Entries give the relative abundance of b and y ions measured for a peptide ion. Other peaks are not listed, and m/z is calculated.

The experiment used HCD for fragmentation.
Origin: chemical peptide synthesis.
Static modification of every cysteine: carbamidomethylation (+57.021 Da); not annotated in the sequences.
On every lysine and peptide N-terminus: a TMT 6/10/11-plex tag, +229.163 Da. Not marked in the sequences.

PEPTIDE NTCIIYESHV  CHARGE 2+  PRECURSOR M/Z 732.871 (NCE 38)
255.145;62 y2
342.177;24 y3
344.213;16 b1
445.261;13 b2
471.220;6 y4
561.268;3 y9^2
605.291;70 b3
634.283;8 y5
718.376;100 b4
831.460;86 b5
994.523;34 b6
1123.566;32 b7
1210.598;22 b8

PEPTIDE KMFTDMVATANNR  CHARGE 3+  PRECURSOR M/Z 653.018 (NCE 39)
175.119;17 y1
289.162;4 y2
294.218;11 b1^2
359.738;9 b2^2
403.205;3 y3
433.272;6 b3^2
474.242;7 y4
483.796;4 b4^2
541.309;100 b5^2
575.290;8 y5
587.428;6 b1
606.830;25 b6^2
646.327;17 y6
656.364;11 b7^2
691.882;6 b8^2
718.469;2 b2
745.395;8 y7
865.537;1 b3
876.436;19 y8
891.968;1 b12^2
991.463;4 y9
1081.612;9 b5
1092.510;4 y10
1212.652;2 b6
1239.579;3 y11
1370.619;4 y12

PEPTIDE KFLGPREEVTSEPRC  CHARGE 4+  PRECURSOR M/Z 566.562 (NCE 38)
179.048;15 y1
294.218;10 b1^2
335.150;1 y2
367.752;9 b2^2
386.590;8 b6^3
424.294;10 b3^2
429.604;4 b7^3
432.202;100 y3
452.805;18 b4^2
472.619;25 b8^3
505.641;5 b9^3
539.324;13 b10^3
561.245;4 y4
568.335;17 b11^3
587.428;2 b1
611.349;52 b12^3
643.700;5 b13^3
643.903;1 b7^2
648.277;13 y5
708.424;7 b8^2
749.325;17 y6
757.958;5 b9^2
765.372;3 y13^2
808.482;6 b10^2
847.581;1 b3
848.393;9 y7
851.998;8 b11^2
916.520;4 b12^2
1106.478;4 y9

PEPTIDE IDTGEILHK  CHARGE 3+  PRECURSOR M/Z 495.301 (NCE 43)
257.171;57 y2^2
313.713;3 y3^2
343.254;16 b1
376.276;96 y1
458.281;35 b2
513.335;64 y2
559.329;13 b3
616.350;42 b4
626.419;14 y3
739.503;2 y4
745.393;100 b5
858.477;13 b6
971.561;2 b7

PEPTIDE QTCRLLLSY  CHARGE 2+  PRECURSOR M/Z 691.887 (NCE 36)
182.081;45 y1
269.113;64 y2
358.229;53 b1
388.208;94 b4^2
444.750;47 b5^2
459.276;47 b2
501.292;100 b6^2
557.834;79 b7^2
601.350;70 b8^2
619.307;30 b3
764.466;13 y6
775.408;6 b4
888.492;9 b5
924.497;28 y7
1001.576;30 b6
1025.545;72 y8
1114.660;11 b7

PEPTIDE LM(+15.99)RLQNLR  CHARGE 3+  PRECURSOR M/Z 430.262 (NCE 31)
175.119;100 y1
288.203;22 y2
322.198;6 y5^2
323.699;11 b3^2
343.254;44 b1
380.241;3 b4^2
400.248;28 y6^2
402.246;59 y3
444.270;6 b5^2
490.290;12 b2
501.292;36 b6^2
530.305;77 y4
557.834;14 b7^2
643.389;42 y5

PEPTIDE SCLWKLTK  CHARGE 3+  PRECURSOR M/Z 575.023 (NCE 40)
317.202;46 b1
376.276;87 y1
474.336;29 y4^2
477.233;76 b2
477.323;100 y2
567.331;52 b5^2
590.317;66 b3
590.407;98 y3
623.873;28 b6^2
674.397;19 b7^2
703.933;31 y7^2
776.396;51 b4
1133.745;11 y5
1246.738;5 b6

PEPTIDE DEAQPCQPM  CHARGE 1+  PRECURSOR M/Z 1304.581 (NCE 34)
150.058;3 y1
247.111;5 y2
345.197;17 b1
375.170;2 y3
474.240;31 b2
545.277;44 b3
632.253;6 y5
673.335;100 b4
770.388;4 b5
930.419;14 b6
1058.477;16 b7